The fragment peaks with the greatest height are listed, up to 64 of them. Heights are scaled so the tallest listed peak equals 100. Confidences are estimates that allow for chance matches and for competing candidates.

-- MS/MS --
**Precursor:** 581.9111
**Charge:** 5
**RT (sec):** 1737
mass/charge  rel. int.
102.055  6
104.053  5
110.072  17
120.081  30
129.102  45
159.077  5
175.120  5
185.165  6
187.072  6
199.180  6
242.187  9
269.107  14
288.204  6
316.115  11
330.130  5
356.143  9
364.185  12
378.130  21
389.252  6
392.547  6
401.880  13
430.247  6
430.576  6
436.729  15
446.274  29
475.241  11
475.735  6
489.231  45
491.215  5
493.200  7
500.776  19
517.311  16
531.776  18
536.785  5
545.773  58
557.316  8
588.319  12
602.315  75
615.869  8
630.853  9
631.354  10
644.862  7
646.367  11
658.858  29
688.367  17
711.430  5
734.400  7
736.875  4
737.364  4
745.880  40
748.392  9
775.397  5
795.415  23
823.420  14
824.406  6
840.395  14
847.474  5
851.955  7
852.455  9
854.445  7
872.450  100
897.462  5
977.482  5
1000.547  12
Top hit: MHSHPLHHLLIVDDFLKPEEAGTLR (confident)
Elemental formula: C131H205N37O36S | Precursor mass error: +4.2 ppm | Cleavages seen: 20 of 24 | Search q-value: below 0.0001 | From protein: Coenzyme F420 hydrogenase subunit alpha (fruA, Q6LXG9) | Taxon: Methanococcus maripaludis
Fragment matches:
- y1, 175.120
- y2, 288.204
- y3, 389.252
- y4, 446.274
- y5, 517.311
- y7, 775.397
- y8, 872.450
- y8^2, 436.729
- y9, 1000.547
- y9^2, 500.776
- y10^2, 557.316
- y11^2, 630.853
- y12^2, 688.367
- y13^2, 745.880
- y14^2, 795.415
- y15^2, 851.955
- b2, 269.107
- b3, 356.143
- b4, 493.200
- b7, 840.395
- b8^2, 489.231
- b9^2, 545.773
- b9^3, 364.185
- b10^2, 602.315
- b10^3, 401.880
- b11^2, 658.858
- b14^2, 823.420
- y8-H2O, 854.445
- y13-H2O^2, 736.875
- y13-NH3^2, 737.364
- internal-GT, 159.077
- internal-LK, 242.187
- internal-VDD, 330.130
- internal-DDF, 378.130
- internal-DDFL, 491.215
- internal-PLHHLL, 711.430
- immonium E, 102.055
- immonium M, 104.053
- immonium H, 110.072
- immonium F, 120.081
- y11^2 M+1, 631.354
- y15^2 M+1, 852.455

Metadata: The study covers Nitratidesulfovibrio vulgaris str. Hildenborough and Methanococcus maripaludis S2. The sample: treatment: monoculture; material: whole cells; medium: CCMA medium, anaerobic, 37 °C; time: stationary phase. Enzyme: trypsin. Which instrument and fragmentation? Orbitrap Exploris 480 and HCD.